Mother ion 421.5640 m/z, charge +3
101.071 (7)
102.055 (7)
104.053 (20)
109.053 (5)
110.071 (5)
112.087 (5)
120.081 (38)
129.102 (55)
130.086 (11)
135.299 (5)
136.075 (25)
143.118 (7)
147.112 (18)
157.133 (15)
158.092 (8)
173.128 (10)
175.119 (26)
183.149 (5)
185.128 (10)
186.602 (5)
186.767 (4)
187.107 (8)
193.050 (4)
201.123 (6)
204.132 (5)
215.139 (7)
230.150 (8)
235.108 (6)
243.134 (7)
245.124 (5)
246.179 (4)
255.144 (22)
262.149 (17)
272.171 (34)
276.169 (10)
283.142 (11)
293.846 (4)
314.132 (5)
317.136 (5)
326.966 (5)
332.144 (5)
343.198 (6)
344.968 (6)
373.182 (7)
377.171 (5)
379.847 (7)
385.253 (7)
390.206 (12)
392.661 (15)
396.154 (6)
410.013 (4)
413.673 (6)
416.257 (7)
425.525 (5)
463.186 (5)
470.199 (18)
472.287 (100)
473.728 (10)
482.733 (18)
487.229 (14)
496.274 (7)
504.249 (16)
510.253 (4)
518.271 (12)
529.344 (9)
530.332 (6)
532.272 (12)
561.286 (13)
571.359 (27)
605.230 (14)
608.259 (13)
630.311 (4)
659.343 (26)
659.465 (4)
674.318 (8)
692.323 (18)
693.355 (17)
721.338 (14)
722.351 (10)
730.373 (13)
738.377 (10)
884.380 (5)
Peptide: TKTTEMVSIPR - 99%
PTMs: none; Molecular formula: C53H95N15O18S; Theoretical neutral mass: 1261.6700 Da; Error: +0.1 ppm; Explained intensity: 32%; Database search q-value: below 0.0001; Protein match: Polyisoprenyl-teichoic acid--peptidoglycan teichoic acid transferase TagU (tagU, A0ABM5M1T4); Residues whose order the peaks leave open: T1-K2, T3-E5
What each peak is: 102.055: imm. E | 104.053: imm. M | 112.087: imm. R-NH3 | 158.092: y1-NH3 | 175.119: y1 | 230.150: b2 | 255.144: y2-NH3 | 272.171: y2 | 314.132: internal TTE-H2O | 332.144: internal TTE | 385.253: y3 | 463.186: internal TTEM | 472.287: y4 | 561.286: b5 | 571.359: y5 | 674.318: b6-H2O | 692.323: b6

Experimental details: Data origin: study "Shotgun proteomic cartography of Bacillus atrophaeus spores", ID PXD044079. The sample originates from Bacillus atrophaeus ATCC 9372. Shotgun proteomics was used to catalogue the proteome of Bacillus atrophaeus spores, a biological indicator used to test decontamination procedures. Four spore protein samples were analysed. Conditions of this sample: strain: ATCC 9372; material: spores; extract: SDS-PAGE single band, trypsin digest. Peptides were produced with trypsin as the protease. What were the spectra measured on? Q Exactive HF.